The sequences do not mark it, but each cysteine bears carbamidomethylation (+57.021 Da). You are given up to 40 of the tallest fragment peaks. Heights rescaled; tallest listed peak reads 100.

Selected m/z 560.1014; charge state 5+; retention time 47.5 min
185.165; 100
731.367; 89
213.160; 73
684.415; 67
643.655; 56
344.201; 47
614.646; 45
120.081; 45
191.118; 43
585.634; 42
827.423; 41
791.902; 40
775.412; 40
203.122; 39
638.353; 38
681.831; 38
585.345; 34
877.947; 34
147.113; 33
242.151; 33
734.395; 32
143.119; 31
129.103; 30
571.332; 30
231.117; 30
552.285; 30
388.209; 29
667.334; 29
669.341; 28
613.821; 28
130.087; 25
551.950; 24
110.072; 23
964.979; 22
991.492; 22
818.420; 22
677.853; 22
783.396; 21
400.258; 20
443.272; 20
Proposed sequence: VLMVLAGLASSTADIQHNTVHYGSALK (99%)
Modifications: none | Theoretical neutral mass: 2795.4640 Da | Intensity explained: 78% | Bonds covered: 16 of 26 | Source protein: Carbohydrate sulfotransferase 8 (CHST8, Q9H2A9) | Position in protein: 208-234 | Measured neutral mass: 2795.471 Da
Labelled peaks: 147.11: y1; 638.35: y6; 775.41: y7; 388.21: y7²⁺; 613.82: y11²⁺; 677.85: y12²⁺; 734.40: y13²⁺; 791.90: y14²⁺; 827.42: y15²⁺; 551.95: y15³⁺; 877.95: y16²⁺; 585.63: y16³⁺; 614.65: y17³⁺; 964.98: y18²⁺; 643.66: y18³⁺; 667.33: y19³⁺; 213.16: b2; 344.20: b3; 443.27: b4; 684.42: b7; 129.10: y1-H2O; 130.09: y1-NH3; 400.26: y4-H2O; 669.34: y12-NH3²⁺; 783.40: y14-NH3²⁺; 991.49: y19-H2O²⁺; 185.17: a2; 203.12: internal-MV-CO; 231.12: internal-MV; 242.15: internal-IQ; 110.07: immonium H; 552.29: y15³⁺ M+1

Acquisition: This one is from Homo sapiens. Proteolytic enzyme: trypsin. These are HCD spectra.